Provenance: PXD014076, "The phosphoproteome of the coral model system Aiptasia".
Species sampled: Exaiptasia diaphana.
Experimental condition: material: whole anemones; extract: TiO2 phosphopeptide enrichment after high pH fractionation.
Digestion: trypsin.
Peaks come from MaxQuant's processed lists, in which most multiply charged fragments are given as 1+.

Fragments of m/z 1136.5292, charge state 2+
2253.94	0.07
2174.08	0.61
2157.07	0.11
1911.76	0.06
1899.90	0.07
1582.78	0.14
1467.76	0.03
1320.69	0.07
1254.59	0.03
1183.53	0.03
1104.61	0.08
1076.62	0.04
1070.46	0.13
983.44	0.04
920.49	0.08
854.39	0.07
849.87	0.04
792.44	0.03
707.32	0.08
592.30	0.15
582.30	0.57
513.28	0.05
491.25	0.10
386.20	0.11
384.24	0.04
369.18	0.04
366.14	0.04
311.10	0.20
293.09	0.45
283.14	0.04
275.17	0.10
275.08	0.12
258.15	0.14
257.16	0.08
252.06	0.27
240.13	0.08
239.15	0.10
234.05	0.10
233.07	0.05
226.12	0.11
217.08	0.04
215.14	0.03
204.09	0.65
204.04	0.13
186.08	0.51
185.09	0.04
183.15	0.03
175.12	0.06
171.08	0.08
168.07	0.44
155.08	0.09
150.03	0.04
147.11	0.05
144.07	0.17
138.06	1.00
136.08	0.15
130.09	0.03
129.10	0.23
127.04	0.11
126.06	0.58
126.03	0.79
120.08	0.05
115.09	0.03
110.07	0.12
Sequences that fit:
#1 VRQES(+79.97)PIQALSEFDTSEQK - 0.99
PTMs: phosphorylation on S5 | Formula: C93H151N26O38P | Calculated monoisotopic mass: 2271.0420 Da | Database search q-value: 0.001 | Protein's organism: Exaiptasia diaphana | Precursor neutral mass: 2271.044 Da | Order not shown by the fragments: V1-Q3, S5-Q8, A9-L10, S16-E17
Ion assignments:
120.08  imm F
129.10  y1-H2O+
130.09  y1-NH3+
147.11  y1+
239.15  b2-NH3+
257.16  y2-H2O+
258.15  y2-NH3+
275.17  y2+
384.24  b3+
386.20  y3-H2O+
491.25  y4+
513.28  b4+
582.30  b5-H3PO4+
592.30  y5+
707.32  y6+
792.44  b7-H3PO4+
854.39  y7+
920.49  b8-H3PO4+
983.44  y8+
1070.46  y9+
1104.61  b10-H3PO4+
1254.59  y11+
1320.69  b12-H3PO4+
1467.76  b13-H3PO4+
1582.78  b14-H3PO4+
1899.90  b17-H3PO4+